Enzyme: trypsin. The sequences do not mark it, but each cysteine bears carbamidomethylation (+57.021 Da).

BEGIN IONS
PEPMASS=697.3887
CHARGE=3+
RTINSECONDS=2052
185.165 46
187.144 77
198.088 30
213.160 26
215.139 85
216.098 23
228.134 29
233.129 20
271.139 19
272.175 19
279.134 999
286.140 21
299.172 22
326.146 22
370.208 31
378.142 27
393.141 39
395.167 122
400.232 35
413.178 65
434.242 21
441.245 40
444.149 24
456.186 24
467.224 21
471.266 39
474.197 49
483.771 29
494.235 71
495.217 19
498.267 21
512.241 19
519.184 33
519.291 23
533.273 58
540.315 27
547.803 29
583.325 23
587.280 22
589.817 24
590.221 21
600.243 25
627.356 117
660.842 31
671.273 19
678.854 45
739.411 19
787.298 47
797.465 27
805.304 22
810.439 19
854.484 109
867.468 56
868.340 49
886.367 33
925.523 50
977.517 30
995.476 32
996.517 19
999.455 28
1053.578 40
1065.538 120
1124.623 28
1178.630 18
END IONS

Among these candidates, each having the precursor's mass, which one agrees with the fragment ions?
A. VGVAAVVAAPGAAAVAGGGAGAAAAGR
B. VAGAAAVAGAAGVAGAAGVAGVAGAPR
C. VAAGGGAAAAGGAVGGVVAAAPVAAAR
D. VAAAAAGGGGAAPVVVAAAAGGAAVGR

Choose B, VAGAAAVAGAAGVAGAAGVAGVAGAPR. For the b and y ions, the match counts are 0 for A, 17 for B, 2 for C and 0 for D.

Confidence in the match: firm, 99%
Ions assigned:
  272.175 y2
  400.232 y4
  471.266 y5
  627.356 y7
  797.465 y9
  854.484 y10
  925.523 y11
  1053.578 y13
  1124.623 y14
  228.134 b3
  299.172 b4
  370.208 b5
  441.245 b6
  540.315 b7
  739.411 b10
  810.439 b11
  867.468 b12
  271.139 internal-AGAA